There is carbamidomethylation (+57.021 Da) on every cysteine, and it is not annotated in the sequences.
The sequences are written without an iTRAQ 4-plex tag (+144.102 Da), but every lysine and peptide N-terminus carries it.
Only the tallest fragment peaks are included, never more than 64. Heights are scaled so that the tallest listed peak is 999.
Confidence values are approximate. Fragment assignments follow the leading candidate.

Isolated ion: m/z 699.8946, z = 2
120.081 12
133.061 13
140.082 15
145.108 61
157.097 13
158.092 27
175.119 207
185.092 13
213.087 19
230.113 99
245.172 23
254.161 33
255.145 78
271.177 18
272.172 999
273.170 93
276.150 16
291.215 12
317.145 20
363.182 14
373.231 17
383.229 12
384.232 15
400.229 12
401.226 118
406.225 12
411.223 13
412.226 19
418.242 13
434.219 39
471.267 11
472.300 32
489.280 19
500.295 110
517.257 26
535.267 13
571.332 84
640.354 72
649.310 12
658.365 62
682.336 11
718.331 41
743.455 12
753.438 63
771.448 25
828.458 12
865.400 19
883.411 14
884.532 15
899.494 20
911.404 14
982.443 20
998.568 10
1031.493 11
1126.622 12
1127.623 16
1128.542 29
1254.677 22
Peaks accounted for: 175.119 (y1 +R); 272.172 (y2 +P); 828.458 (y8); 899.494 (y9 +A); 998.568 (y10 +V); 1126.622 (y11 +Q); 273.170 (b1 +Q); 401.226 (b2 +Q); 500.295 (b3 +V); 571.332 (b4 +A); 658.365 (b5 +S); 771.448 (b6 +L); 884.532 (b7 +I); 1127.623 (b10 +GAD); 158.092 (y1-17); 254.161 (y2-18); 255.145 (y2-17); 640.354 (b5-18); 753.438 (b6-18); 245.172 (a1); 373.231 (a2); 472.300 (a3); 743.455 (a6); 185.092 (internal-DP-28); 213.087 (internal-DP); 145.108 (intact tag)
Leading candidate: QQVASLIGADPR (confident, 99%)
Chemical formula: C57[13C]3H103N18[15N]O19 | Theoretical neutral mass: 1397.7749 Da | Precursor error: -0.2 ppm | Cleavages seen: 9 of 11 | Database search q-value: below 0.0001 | Protein's organism: Mus musculus | Neutral mass: 1397.775 Da | Residues the ladder does not order: G8-D10

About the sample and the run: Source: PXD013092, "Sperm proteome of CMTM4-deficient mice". The material is from Mus musculus. Sample details: material: sperm; itraq mix: Cmtm4 knockout and wild type. The proteins underwent trypsin digestion. Acquired on Q Exactive.